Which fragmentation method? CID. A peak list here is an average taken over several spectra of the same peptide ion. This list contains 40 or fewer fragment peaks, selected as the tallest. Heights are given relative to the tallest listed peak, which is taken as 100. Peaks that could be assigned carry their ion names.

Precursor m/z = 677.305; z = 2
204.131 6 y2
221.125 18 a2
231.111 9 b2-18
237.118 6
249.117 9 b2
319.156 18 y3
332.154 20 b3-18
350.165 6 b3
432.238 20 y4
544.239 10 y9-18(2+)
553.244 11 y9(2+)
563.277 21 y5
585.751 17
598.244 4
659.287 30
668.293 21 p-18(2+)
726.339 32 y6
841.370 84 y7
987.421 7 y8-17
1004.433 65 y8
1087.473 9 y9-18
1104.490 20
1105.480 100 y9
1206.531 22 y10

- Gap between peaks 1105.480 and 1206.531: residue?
  Gap 101.051: threonine (T), residue mass 101.048.

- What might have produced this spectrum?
  1. FTTYN[+0.9840]YMIDGK	99%

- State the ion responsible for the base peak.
  That's y9 at m/z 1105.480, in other words the last 9 residues (TYNYMIDGK), charge 1+.

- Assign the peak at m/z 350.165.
  Ion b3 is the peak at m/z 350.165: the first 3 residues (FTT), charge 1+.

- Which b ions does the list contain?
  b2 and b3.

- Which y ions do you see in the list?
  y2, y3, y4, y5, y6, y7, y8, y9 and y10.